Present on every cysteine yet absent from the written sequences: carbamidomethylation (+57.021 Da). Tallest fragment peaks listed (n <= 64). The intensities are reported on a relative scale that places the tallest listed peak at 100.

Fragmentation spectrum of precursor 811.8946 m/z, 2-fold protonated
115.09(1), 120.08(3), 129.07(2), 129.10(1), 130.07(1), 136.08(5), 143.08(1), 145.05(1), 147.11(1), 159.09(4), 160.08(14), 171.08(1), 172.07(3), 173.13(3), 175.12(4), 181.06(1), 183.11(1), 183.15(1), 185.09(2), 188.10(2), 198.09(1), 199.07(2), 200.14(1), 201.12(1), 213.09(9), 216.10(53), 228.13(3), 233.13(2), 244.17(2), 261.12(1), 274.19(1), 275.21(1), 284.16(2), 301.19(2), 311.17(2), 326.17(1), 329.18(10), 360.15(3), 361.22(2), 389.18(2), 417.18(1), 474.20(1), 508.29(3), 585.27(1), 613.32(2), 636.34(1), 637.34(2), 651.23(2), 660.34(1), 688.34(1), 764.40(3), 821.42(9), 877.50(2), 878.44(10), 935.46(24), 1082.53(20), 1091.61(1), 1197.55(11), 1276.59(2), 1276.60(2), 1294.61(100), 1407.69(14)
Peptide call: TNLPDFGGPSEFSVR (prob. 99%)
Molecular formula: C72H107N19O24; Precursor error: +0.6 ppm; Intensity explained: 81%; Cleavages seen: 11 of 14; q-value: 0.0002; Taxon: Arabidopsis thaliana; Neutral mass: 1621.775 Da
What each peak is:
imm(F): 120.08
y1: 175.12
internal-PS: 185.09
a2: 188.10
b2-H2O: 198.09
b2-NH3: 199.07
internal-NL-CO: 200.14
internal-PD: 213.09
b2: 216.10
internal-NL: 228.13
y2: 274.19
a3: 301.19
b3-H2O: 311.17
internal-LPD: 326.17
b3: 329.18
internal-PDF: 360.15
y3: 361.22
internal-PDFG: 417.18
internal-PDFGG: 474.20
y4: 508.29
a6: 660.34
b6: 688.34
y7: 821.42
y8: 878.44
y9: 935.46
y10: 1082.53
y11: 1197.55
y12-H2O: 1276.60
y12: 1294.61
y13: 1407.69

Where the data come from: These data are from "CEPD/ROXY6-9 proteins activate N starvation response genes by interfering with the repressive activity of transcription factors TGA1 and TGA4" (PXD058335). Organism(s): Arabidopsis thaliana. Experimental condition: strain: Col-0; material: root; treatment: biotin 150 µM, 1 h; extract: streptavidin pull-down of biotinylated proteins. The proteins had been digested by trypsin. Data acquired on Q Exactive HF. Charge deconvolution was applied to those fragments whose charge was readable.